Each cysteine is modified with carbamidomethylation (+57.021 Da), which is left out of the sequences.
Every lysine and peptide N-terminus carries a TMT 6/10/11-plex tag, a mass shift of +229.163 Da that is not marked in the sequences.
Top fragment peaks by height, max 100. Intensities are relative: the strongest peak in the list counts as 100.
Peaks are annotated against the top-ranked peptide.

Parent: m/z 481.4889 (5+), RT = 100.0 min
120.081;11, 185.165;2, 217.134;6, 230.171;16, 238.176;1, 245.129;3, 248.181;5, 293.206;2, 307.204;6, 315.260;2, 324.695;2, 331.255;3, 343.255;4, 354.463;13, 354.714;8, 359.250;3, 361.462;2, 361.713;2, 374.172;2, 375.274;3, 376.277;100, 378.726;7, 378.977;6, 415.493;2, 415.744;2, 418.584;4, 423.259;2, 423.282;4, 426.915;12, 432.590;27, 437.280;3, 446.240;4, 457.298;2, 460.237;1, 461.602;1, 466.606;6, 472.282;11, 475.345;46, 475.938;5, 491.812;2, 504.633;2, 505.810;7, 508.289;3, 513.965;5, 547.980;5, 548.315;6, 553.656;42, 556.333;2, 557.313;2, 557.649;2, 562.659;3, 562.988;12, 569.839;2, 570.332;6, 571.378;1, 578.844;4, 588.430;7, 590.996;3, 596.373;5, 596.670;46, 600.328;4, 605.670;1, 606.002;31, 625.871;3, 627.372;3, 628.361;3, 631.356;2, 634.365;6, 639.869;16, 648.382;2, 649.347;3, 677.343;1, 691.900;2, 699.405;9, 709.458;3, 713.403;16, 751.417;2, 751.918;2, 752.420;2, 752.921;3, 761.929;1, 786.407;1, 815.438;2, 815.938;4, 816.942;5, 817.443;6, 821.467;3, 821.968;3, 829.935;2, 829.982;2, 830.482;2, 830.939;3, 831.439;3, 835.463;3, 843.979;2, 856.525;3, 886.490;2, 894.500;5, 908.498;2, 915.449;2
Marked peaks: 376.277: y1, 475.345: y2, 238.176: y2++, 588.430: y3, 343.255: b1, 457.298: b2, 307.204: b3++, 437.280: b5++, 505.810: b6++, 570.332: b7++, 648.382: b8++, 432.590: b8+++, 513.965: b10+++, 843.979: b11++, 562.988: b11+++, 908.498: b12++, 606.002: b12+++, 359.250: y1-NH3, 596.373: b3-NH3, 709.458: b4-NH3, 856.525: b5-NH3, 639.869: b8-NH3++, 713.403: b9-NH3++, 761.929: b10-NH3++, 835.463: b11-NH3++, 315.260: a1, 217.134: int. FP-CO, 245.129: int. FP, 374.172: int. PFE, 120.081: Imm-F, 230.171: whole tag
Proposed sequence: INRIFHERFPFELVK (confidence 0.50); or INRIFHERFPFEIVK (confidence 0.50)
The I/L forms fit the peaks equally well.

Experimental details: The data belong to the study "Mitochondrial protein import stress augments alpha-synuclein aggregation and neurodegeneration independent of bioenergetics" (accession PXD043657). Sample species: Mus musculus. Sample details: material: spinal cord, Triton X-100 insoluble fraction; extract: 0.5% Triton X-100 insoluble fraction. enzyme=trypsin. For these measurements the instrument was Orbitrap Fusion Lumos.